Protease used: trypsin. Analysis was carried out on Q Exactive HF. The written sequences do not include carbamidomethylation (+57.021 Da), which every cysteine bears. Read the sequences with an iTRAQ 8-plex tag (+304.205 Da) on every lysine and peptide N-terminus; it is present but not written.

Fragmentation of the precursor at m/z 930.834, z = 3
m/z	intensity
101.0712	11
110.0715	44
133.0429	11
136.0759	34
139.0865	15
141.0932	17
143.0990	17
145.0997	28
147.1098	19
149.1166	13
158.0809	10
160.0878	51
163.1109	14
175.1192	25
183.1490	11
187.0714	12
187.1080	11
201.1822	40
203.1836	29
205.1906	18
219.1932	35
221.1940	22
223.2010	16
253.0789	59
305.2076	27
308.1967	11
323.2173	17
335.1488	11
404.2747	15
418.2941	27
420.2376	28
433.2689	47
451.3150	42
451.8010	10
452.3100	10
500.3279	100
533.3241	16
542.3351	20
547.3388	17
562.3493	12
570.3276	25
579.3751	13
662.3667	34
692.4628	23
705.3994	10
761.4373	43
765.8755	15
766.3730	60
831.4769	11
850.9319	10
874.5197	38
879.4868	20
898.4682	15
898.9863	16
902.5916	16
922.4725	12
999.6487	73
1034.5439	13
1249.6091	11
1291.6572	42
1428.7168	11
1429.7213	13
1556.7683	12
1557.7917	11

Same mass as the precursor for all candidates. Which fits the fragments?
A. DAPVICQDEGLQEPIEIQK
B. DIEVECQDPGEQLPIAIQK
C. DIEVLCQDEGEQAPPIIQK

C = DIEVLCQDEGEQAPPIIQK.

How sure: 0.99
Ion assignments: y1 = 451.3150 | y2 = 579.3751 | y3 = 692.4628 | y5 = 902.5916 | y5 2+ = 451.8010 | y6 = 999.6487 | y6 2+ = 500.3279 | b1 = 420.2376 | b2 = 533.3241 | b3 = 662.3667 | b4 = 761.4373 | b5 = 874.5197 | b6 = 1034.5439 | y2-NH3 = 562.3493 | int PPI = 308.1967 | Q immonium = 101.0712 | C(cam) immonium = 133.0429